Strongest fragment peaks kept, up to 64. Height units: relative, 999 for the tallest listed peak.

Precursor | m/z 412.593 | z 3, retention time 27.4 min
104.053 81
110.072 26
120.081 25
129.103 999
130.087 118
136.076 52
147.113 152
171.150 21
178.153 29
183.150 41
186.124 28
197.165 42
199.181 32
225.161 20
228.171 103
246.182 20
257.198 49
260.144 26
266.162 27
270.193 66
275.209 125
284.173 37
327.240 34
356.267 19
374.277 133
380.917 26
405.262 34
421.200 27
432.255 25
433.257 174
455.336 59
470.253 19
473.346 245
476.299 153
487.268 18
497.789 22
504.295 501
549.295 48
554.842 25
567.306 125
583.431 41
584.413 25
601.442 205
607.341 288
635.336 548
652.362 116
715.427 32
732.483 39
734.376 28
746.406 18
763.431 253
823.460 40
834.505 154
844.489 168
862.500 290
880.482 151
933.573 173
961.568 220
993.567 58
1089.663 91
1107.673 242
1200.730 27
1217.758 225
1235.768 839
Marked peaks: 104.05 [imm(M)], 129.10 [y1-H2O], 130.09 [y1-NH3], 136.08 [imm(Y)], 147.11 [y1], 228.17 [int KV], 257.20 [y2-H2O], 260.14 [int MK], 270.19 [b2], 275.21 [y2], 327.24 [int KVV], 356.27 [y3-H2O], 374.28 [y3], 405.26 [a3], 433.26 [b3], 455.34 [y4-H2O], 473.35 [y4], 476.30 [a4], 487.27 [b4-NH3], 504.30 [b4], 584.41 [y5-NH3], 601.44 [y5], 607.34 [a5], 635.34 [b5], 732.48 [y6], 746.41 [b6-NH3], 763.43 [b6], 834.51 [a7], 844.49 [b7-H2O], 862.50 [b7], 933.57 [a8], 961.57 [b8], 1089.66 [b9], 1235.77 [precursor]
Assignment: RIYAMKVVKK (0.99)
Modified residues: none
Share of listed intensity explained: 80%
Bond coverage: 8 of 9
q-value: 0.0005
Protein: Protein kinase C iota type (PRKCI, P41743)
Residues: 278-287
Precursor neutral mass: 1234.757 Da

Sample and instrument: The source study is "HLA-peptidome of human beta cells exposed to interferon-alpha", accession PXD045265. Species of origin: Homo sapiens. Recorded for this sample: strain: ECN90 beta-cell line; material: pancreatic beta cells; treatment: interferon-alpha; fraction: odd HPLC fractions pool. The peptides under study were measured in the absence of a protease digestion step. Instrument for these spectra: Q Exactive HF.